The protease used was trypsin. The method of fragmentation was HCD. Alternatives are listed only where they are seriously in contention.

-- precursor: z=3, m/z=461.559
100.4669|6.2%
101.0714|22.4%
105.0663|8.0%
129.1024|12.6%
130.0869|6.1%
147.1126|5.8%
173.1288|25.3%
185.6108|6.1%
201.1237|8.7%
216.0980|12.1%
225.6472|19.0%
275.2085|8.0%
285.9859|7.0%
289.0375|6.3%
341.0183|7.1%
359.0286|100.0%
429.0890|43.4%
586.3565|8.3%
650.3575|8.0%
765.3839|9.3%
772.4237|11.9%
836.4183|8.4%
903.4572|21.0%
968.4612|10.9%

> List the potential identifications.
LSSQMADDM[+15.9949]LKK (high)

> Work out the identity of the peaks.
y(1)+ = 147.1126 | y(2)+ = 275.2085 | y(5)+ = 650.3575 | y(6)+ = 765.3839 | y(7)+ = 836.4183 | b(2)+ = 201.1237 | y(1)-H2O+ = 129.1024 | y(1)-NH3+ = 130.0869 | y(5)-CH4SO+ = 586.3565 | y(7)-CH4SO+ = 772.4237 | y(8)-CH4SO+ = 903.4572 | a(2)+ = 173.1288 | immonium Q = 101.0714

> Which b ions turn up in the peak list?
b2.

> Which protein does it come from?
2-amino-3-ketobutyrate coenzyme A ligase, mitochondrial (Gcat, O88986), residues 355 to 366.

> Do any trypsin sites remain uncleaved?
Uncut after K11; total 1.